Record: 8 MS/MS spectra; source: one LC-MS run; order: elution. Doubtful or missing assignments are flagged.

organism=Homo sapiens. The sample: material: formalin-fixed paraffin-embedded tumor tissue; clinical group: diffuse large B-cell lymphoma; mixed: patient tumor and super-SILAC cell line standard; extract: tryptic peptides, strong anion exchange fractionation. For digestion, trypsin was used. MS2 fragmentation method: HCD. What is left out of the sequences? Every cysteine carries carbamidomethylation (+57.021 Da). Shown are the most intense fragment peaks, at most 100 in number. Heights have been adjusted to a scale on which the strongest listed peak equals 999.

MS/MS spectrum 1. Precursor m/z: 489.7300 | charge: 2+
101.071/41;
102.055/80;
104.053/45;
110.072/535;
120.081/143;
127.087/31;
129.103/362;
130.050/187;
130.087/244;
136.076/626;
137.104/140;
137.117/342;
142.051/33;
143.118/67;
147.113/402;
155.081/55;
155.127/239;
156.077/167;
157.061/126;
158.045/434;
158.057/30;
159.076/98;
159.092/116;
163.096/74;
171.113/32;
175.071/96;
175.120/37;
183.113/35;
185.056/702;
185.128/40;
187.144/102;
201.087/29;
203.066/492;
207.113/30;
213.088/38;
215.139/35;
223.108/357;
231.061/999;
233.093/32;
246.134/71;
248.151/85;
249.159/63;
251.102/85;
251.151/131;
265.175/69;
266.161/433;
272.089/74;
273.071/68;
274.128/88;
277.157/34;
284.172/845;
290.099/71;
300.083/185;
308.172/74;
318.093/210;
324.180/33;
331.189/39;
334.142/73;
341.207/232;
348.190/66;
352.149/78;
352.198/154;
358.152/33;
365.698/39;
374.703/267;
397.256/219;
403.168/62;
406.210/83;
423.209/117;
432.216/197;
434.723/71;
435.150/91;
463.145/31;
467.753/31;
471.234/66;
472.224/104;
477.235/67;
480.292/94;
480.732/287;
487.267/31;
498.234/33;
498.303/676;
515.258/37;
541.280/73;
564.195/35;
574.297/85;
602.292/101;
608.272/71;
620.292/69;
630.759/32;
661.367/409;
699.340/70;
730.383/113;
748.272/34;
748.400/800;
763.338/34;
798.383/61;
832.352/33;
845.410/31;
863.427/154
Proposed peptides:
- N(+0.98)DSYTLHK 0.99
Annotated peaks:
110.072,imm(H)
129.103,y1-H2O
130.087,y1-NH3
136.076,imm(Y)
147.113,y1
187.144,int TL-CO
203.066,a2
215.139,int TL
223.108,int SY-CO
231.061,b2
233.093,int SY-H2O
251.102,int SY
251.151,int LH
266.161,y2-H2O
284.172,y2
290.099,a3
300.083,b3-H2O
318.093,b3
331.189,y5++
334.142,int SYT-H2O
352.149,int SYT
352.198,int TLH
365.698,y6-H2O++
374.703,y6++
397.256,y3
423.209,y7-H2O++
432.216,y7++
463.145,b4-H2O
480.292,y4-H2O
498.303,y4
515.258,int YTLH
564.195,b5-H2O
661.367,y5
730.383,y6-H2O
748.400,y6
832.352,b7
845.410,y7-H2O
863.427,y7

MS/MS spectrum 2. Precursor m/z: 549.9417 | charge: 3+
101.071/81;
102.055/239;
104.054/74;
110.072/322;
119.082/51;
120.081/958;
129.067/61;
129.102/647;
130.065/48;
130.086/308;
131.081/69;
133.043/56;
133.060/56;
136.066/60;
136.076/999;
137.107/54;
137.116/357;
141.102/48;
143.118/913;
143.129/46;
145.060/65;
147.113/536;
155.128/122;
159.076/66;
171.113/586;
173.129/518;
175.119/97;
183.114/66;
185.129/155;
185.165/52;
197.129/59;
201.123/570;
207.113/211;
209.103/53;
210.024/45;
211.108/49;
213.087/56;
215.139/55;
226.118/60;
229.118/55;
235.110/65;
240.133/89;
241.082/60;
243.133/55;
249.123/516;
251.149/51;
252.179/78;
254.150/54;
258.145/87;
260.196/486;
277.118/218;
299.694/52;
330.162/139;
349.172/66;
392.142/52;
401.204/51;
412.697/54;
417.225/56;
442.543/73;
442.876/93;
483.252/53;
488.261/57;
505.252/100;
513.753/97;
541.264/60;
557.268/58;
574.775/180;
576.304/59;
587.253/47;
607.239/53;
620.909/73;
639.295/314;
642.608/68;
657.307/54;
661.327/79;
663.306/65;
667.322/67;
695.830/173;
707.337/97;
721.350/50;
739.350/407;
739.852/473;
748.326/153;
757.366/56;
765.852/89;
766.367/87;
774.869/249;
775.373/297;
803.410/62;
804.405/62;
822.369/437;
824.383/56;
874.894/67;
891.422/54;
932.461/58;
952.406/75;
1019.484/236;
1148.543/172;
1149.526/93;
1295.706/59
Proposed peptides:
- VASLEESEGNKQ(+0.98)DLK 0.50
- VASLEESEGN(+0.98)KQDLK 0.50
Annotated peaks (top candidate):
102.055,imm(E)
129.102,y1-H2O
130.086,y1-NH3
143.118,a2
147.113,y1
171.113,b2
240.133,b3-H2O
258.145,b3
260.196,y2
330.162,int SLE
401.204,int ASLE
574.775,y10++
639.295,y11++
695.830,y12++
739.350,y13++
739.852,y13++ 13C
766.367,y14-NH3++
774.869,y14++
775.373,y14++ 13C
932.461,y8
1019.484,y9
1148.543,y10

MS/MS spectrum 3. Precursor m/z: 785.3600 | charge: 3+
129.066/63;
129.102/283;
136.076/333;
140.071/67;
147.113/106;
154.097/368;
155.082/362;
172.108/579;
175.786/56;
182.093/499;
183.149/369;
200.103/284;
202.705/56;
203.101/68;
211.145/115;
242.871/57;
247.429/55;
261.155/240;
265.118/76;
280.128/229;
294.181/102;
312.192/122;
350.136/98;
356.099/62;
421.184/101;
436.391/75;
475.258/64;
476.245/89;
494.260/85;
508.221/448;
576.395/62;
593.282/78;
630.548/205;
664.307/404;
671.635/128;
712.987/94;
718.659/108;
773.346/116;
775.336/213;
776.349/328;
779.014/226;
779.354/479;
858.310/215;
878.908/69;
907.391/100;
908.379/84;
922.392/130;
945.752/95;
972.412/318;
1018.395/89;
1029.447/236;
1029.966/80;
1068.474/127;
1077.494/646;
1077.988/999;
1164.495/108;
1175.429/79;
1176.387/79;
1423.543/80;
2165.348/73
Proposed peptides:
- QAPLTYEKEEEQDQGVSCNK isolated at M+1 0.90
Annotated peaks:
129.102,y1-H2O
136.076,imm(Y)
147.113,y1
172.108,a2
182.093,b2-H2O
183.149,int PL-CO
200.103,b2
211.145,int PL
261.155,y2
265.118,int TY
280.128,b3-NH3
294.181,int PLT-H2O
312.192,int PLT
421.184,y3
475.258,int PLTY
494.260,b5-NH3
508.221,y4
664.307,y6
718.659,y18+++
775.336,y7-NH3
779.014,precursor-H2O+++
779.354,precursor-NH3+++
907.391,y8
972.412,y16++
1068.474,y18-H2O++
1077.494,y18++
1077.988,y18++ 13C
1164.495,y10

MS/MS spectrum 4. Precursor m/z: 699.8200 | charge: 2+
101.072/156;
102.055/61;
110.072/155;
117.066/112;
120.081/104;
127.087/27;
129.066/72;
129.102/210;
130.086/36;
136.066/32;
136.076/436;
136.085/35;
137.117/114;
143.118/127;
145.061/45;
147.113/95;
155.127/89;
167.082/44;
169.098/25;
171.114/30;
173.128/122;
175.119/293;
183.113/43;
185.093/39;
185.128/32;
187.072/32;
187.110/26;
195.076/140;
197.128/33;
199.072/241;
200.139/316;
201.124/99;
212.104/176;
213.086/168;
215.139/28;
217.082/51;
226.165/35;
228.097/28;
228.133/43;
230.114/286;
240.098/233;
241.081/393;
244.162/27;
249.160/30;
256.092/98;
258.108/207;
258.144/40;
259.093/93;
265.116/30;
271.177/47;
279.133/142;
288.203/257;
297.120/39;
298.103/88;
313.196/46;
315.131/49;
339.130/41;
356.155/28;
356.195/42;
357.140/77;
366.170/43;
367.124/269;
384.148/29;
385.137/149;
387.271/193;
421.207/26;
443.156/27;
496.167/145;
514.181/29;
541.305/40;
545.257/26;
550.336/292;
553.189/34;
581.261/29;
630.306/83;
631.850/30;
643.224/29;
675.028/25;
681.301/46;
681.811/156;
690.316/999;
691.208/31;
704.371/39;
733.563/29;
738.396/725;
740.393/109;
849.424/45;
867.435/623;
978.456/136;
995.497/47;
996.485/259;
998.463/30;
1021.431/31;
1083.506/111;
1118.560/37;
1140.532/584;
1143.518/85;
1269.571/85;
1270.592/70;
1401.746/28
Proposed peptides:
- QEGSEEGMYVLR isolated at M+1 0.90
Annotated peaks:
101.072,a1
102.055,imm(E)
117.066,int GS-CO
136.076,imm(Y)
145.061,int GS
175.119,y1
187.072,int EG
199.072,int SE-H2O
217.082,int SE
230.114,a2
240.098,b2-H2O
241.081,b2-NH3
258.108,b2
259.093,int EE
271.177,y2-NH3
288.203,y2
297.120,b3-H2O
298.103,b3-NH3
315.131,b3
384.148,b4-H2O
385.137,b4-NH3
387.271,y3
514.181,b5-NH3
550.336,y4
643.224,b6-NH3
690.316,precursor-H2O++
738.396,y6
849.424,y7-H2O
867.435,y7
996.485,y8
1083.506,y9
1140.532,y10
1269.571,y11

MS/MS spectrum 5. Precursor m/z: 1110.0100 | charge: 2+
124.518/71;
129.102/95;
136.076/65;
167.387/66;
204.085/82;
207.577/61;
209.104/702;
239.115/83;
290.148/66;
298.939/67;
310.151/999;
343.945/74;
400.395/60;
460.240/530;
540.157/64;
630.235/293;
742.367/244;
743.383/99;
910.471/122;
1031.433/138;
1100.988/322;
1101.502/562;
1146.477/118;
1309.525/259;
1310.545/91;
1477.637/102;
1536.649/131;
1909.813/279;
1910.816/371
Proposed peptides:
- AHTPYINIYN(+0.98)CEPANPSEK 0.90
Annotated peaks:
129.102,y1-H2O
136.076,imm(Y)
209.104,b2
239.115,int HT
310.151,b3
460.240,y4
742.367,y7
910.471,b8
1031.433,y9
1100.988,precursor-H2O++
1101.502,precursor-NH3++
1146.477,y10
1309.525,y11
1477.637,b12
1536.649,y13

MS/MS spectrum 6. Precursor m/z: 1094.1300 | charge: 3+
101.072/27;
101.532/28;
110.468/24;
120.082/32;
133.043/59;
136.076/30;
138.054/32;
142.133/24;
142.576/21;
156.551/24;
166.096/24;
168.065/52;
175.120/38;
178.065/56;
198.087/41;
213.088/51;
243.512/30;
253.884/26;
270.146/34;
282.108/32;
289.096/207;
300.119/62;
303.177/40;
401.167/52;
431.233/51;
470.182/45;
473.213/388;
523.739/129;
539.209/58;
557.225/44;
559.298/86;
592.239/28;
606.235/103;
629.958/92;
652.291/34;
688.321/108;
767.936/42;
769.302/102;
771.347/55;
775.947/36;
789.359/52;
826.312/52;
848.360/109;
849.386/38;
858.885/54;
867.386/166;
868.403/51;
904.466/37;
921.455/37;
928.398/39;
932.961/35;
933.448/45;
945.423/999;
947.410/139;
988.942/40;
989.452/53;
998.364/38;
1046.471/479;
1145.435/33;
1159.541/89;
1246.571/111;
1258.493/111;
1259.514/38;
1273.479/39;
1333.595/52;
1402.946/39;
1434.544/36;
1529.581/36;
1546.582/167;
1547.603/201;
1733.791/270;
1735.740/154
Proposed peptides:
- CQPGYYGDGFQCIPDSTSSLTPCEQQQR isolated at M+1 0.70
- CQPGYYGDGFQ(+0.98)CIPDSTSSLTPCEQQQR 0.20
Annotated peaks (top candidate):
101.072,imm(Q)
120.082,imm(F)
133.043,a1
136.076,imm(Y)
175.120,y1
213.088,int PD
282.108,int PDS-H2O
289.096,b2
300.119,int PDS
303.177,y2
401.167,int PDST
431.233,y3
473.213,y7++
523.739,y8++
559.298,y4
606.235,b5
769.302,b6
826.312,b7
848.360,y6
858.885,y15-NH3++
867.386,y15++
928.398,y7-NH3
945.423,y7
998.364,b9
1046.471,y8
1145.435,b10
1159.541,y9
1246.571,y10
1273.479,b11
1333.595,y11
1529.581,b13-NH3
1546.582,b13
1733.791,y15

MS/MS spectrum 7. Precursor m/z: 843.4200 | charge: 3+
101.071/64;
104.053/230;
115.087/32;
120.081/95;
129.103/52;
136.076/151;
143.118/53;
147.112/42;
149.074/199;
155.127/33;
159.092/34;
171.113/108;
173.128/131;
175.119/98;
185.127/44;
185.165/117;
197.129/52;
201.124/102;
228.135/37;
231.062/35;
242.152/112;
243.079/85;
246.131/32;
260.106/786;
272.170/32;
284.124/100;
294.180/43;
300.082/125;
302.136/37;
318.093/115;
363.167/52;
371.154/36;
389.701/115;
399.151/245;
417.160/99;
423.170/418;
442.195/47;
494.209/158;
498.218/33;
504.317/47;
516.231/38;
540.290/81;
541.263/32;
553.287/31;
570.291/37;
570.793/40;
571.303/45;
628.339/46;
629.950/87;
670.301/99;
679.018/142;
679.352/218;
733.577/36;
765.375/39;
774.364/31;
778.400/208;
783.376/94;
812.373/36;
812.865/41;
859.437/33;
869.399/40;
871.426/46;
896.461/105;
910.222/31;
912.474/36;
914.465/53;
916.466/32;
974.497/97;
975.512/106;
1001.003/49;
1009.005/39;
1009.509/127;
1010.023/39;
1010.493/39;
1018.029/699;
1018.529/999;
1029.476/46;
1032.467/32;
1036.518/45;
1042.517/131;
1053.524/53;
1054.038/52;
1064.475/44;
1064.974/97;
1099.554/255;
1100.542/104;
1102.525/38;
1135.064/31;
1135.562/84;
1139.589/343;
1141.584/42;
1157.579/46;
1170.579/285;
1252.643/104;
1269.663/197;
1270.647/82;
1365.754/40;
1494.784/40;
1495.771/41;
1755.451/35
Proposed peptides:
- MQYAPNTQ(+0.98)VEILPQGHESPIFK 0.85
- MQYAPN(+0.98)TQVEILPQGHESPIFK 0.10
Annotated peaks (top candidate):
101.071,imm(Q)
104.053,imm(M)
120.081,imm(F)
129.103,y1-H2O
136.076,imm(Y)
147.112,y1
243.079,b2-NH3
260.106,b2
294.180,y2
363.167,int QYA
423.170,b3
442.195,int PNTQ(+0.98)
494.209,b4
504.317,y4
541.263,int PNTQ(+0.98)V
570.291,y10++
570.793,y10++ 13C
670.301,int PNTQ(+0.98)VE
896.461,y8-H2O
912.474,y16++
914.465,y8
1009.005,y18-H2O++
1009.509,y18-NH3++
1018.029,y18++
1018.529,y18++ 13C
1042.517,y9
1135.064,y20++
1139.589,y10
1365.754,y12
1494.784,y13

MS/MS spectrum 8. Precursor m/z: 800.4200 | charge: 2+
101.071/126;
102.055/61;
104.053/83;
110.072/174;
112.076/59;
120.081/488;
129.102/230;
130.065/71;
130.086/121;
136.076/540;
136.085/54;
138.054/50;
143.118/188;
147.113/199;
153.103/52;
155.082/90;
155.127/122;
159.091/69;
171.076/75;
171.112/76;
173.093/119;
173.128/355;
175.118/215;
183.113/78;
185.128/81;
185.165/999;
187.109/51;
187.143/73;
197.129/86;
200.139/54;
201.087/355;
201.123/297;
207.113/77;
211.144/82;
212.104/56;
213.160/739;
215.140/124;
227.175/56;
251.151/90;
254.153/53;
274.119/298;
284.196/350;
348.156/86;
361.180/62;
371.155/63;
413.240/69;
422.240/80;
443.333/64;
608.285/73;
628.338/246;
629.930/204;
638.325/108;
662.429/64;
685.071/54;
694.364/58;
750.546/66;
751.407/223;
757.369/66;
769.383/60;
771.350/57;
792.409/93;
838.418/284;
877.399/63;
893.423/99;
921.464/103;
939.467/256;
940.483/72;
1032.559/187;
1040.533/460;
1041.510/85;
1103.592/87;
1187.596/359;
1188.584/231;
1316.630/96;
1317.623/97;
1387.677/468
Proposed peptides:
- LVAEFTTSLTN(+0.98)FQK 0.90
- LVAEFTTSLTNFQ(+0.98)K 0.05
Annotated peaks (top candidate):
101.071,imm(Q)
102.055,imm(E)
120.081,imm(F)
129.102,y1-H2O
130.086,y1-NH3
143.118,int VA-CO
147.113,y1
171.112,int VA
173.093,int AE-CO
173.128,int SL-CO
183.113,int SL-H2O
185.165,a2
187.143,int LT-CO
197.129,int LT-H2O
201.087,int AE
201.123,int SL
213.160,b2
215.140,int LT
284.196,b3
348.156,int AEF
413.240,b4
422.240,y3
638.325,y5
751.407,y6
838.418,y7
921.464,y8-H2O
939.467,y8
1040.533,y9
1187.596,y10
1316.630,y11
1317.623,y11 13C
1387.677,y12